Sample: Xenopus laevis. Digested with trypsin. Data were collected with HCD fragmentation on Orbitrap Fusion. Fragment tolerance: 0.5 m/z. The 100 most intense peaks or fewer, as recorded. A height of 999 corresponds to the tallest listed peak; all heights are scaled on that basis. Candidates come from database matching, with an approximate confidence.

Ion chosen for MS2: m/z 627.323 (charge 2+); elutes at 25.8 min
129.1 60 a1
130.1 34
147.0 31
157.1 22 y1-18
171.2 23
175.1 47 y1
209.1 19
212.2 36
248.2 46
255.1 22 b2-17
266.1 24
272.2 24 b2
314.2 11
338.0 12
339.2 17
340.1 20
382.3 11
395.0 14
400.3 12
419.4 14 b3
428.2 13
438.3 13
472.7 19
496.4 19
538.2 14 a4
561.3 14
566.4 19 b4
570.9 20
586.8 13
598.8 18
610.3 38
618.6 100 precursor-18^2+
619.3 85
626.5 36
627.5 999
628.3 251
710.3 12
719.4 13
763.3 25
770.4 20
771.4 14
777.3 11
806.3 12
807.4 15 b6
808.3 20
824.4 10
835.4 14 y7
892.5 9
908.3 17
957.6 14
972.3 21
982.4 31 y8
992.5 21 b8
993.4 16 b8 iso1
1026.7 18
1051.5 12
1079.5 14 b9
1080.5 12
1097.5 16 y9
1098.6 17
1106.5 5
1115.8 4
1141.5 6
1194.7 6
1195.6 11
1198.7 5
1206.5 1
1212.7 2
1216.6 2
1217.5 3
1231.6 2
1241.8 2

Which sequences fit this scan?
RDFFLQNASR
Probability correct: 0.99

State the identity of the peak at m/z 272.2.
m/z 272.2 is b2: the first 2 residues (RD), charge 1+.

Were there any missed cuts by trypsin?
1; cleavage was missed after R1.